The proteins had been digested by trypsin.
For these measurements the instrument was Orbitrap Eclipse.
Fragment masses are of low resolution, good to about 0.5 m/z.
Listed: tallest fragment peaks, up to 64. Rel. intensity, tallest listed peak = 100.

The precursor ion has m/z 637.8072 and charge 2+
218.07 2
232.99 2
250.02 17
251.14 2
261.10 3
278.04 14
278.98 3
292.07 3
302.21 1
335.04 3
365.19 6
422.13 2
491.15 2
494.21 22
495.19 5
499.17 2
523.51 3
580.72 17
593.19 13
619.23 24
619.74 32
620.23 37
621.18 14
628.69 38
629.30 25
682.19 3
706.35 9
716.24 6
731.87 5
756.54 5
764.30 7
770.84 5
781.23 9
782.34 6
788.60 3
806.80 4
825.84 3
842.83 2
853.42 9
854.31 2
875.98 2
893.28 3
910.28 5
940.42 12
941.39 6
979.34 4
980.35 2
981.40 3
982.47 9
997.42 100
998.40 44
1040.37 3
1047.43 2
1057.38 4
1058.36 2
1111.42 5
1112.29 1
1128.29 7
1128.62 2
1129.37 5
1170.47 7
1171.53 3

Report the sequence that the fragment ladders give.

Precursor: m/z 637.8072; charge: 2+; neutral mass: 1273.600 Da.

y-ion series, C-terminus onward, starting at 19.018 (water plus a proton):
y2 218.07: +199.05 = a gap consistent with A + K/Q
y3 365.19: +147.12 = F
y4 494.21: +129.02 = E
y5 593.19: +98.98 = V
y6 706.35: +113.16 = L/I
y7 853.42: +147.07 = tentatively F, or M(+15.99)
y8 940.42: +87.00 = S
y9 997.42: +57.00 = G
The last y ion falls 277.19 short of MH+, which corresponds to a gap consistent with N + Y

The b ladder begins at 1.007 (a proton) and is read from the N-terminus:
b2 278.04: +277.03 = a gap consistent with N + Y
b3 335.04: +57.00 = G
b4 422.13: +87.09 = S
b6 682.19: +260.06 = a gap consistent with E + M, or F + L/I, or L/I + M(+15.99), or P + Y
b7 781.23: +99.04 = V
b8 910.28: +129.05 = E
b9 1057.38: +147.10 = F
Subtracting water and the last b ion from MH+: 199.22 = a gap consistent with A + K/Q

Result: <gap 277.03>GS<gap 147.07>LVEF<gap 199.05>, incomplete where a mass is shown. Mass does not tell L from I, so L stands for either.

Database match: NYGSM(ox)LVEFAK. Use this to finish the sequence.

The gap of 277.03 is NY, calculated 277.106.
The gap of 147.07 is M(ox), calculated 147.035.
The gap of 199.05 is AK, calculated 199.132.
Whole peptide: calculated 1273.601 Da, measured 1273.600.

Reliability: very strong, 99%
Fragment annotation: 218.07 (y2) | 365.19 (y3) | 494.21 (y4) | 593.19 (y5) | 706.35 (y6) | 853.42 (y7) | 940.42 (y8) | 997.42 (y9) | 499.17 (y9 2+) | 580.72 (y10 2+) | 278.04 (b2) | 335.04 (b3) | 422.13 (b4) | 682.19 (b6) | 781.23 (b7) | 910.28 (b8) | 1057.38 (b9) | 979.34 (y9-H2O) | 261.10 (b2-NH3) | 764.30 (b7-NH3) | 893.28 (b8-NH3) | 1040.37 (b9-NH3) | 1111.42 (b10-NH3) | 250.02 (a2) | 628.69 (p-H2O 2+) | 495.19 (y4 isotope) | 854.31 (y7 isotope) | 941.39 (y8 isotope) | 998.40 (y9 isotope) | 1058.36 (b9 isotope) | 1112.29 (b10-NH3 isotope)